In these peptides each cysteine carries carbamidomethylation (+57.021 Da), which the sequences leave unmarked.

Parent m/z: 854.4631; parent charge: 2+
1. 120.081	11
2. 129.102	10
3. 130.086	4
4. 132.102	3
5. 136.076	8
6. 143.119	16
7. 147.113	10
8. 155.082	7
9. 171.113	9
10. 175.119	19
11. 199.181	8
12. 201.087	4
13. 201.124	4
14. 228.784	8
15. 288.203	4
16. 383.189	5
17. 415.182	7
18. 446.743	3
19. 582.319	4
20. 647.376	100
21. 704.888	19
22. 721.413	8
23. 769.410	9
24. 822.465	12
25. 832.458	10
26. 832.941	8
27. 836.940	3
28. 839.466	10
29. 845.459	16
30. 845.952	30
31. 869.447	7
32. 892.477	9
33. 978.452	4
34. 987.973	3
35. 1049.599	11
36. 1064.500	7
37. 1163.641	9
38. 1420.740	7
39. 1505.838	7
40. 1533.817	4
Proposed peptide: AVEDLNNLTFFRLR [strong, 90%]
Mods: none; Chemical formula: C77H122N22O22; Calculated monoisotopic mass: 1706.9104 Da; Precursor mass error: +0.7 ppm; Bonds covered: 6 of 13; From protein: Cytochrome P450 4A14 (Cyp4a14, O35728)
Peak annotations:
175.119: y1 +R
288.203: y2 +L
647.376: y10++
704.888: y11++ +D
769.410: y12++ +E
171.113: b2 +AV
415.182: b4 +ED
869.447: b8
1420.740: b12
1533.817: b13 +L
721.413: y5-NH3
822.465: y6-NH3
1049.599: y8-NH3
1163.641: y9-NH3
582.319: y9-NH3++
143.119: a2
845.459: precursor-H2O++
845.952: precursor-NH3++
120.081: F immonium

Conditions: Sampled organism(s): Mus musculus. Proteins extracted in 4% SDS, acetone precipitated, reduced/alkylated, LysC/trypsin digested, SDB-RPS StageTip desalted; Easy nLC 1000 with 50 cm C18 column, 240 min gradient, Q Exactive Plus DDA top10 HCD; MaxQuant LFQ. Sample details: material: primary hepatocytes; genotype: liver-specific Cluh knockout. Proteolytic enzyme: trypsin. Acquired with HCD fragmentation.